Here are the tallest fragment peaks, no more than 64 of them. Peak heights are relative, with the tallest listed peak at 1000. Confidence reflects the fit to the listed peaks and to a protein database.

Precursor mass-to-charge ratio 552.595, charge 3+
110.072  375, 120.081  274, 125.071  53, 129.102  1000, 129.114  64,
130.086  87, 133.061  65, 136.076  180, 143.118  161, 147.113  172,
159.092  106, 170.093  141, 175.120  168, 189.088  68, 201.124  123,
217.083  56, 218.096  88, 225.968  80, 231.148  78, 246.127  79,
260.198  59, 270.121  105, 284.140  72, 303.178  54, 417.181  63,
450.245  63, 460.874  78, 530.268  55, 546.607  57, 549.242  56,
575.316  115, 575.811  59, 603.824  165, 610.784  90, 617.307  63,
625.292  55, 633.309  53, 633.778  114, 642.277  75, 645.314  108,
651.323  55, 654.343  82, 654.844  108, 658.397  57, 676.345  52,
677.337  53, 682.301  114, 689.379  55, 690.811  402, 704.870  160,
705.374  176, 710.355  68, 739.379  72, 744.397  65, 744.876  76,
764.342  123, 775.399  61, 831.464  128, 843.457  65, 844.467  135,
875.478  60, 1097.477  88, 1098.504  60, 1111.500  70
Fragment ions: [(690.811, "y12++"), (110.072, "Imm-H"), (120.081, "Imm-F"), (764.342, "y13++"), (633.778, "y11-NH3++"), (682.301, "y12-NH3++"), (159.092, "Imm-W"), (270.121, "y2"), (1097.477, "y10"), (460.874, "y12+++"), (642.277, "y11++"), (133.061, "y1"), (417.181, "y3"), (617.307, "y5"), (549.242, "y10++"), (530.268, "y4")]
Interpretation: KFPWGDGNHSLFHN (99%)
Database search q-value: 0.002; Measured neutral mass: 1654.763 Da; Peptide ends: one end was not made by the enzyme; Residues the ladder does not order: G5-H9

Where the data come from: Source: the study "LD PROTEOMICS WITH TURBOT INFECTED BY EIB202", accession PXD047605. Derived from Scophthalmus maximus. The sample: material: liver lipid droplets; time: 48 hours post-injection; treatment: PBS injection (control). Cleavage enzyme: trypsin. Note that the data were acquired on Q Exactive HF with HCD fragmentation.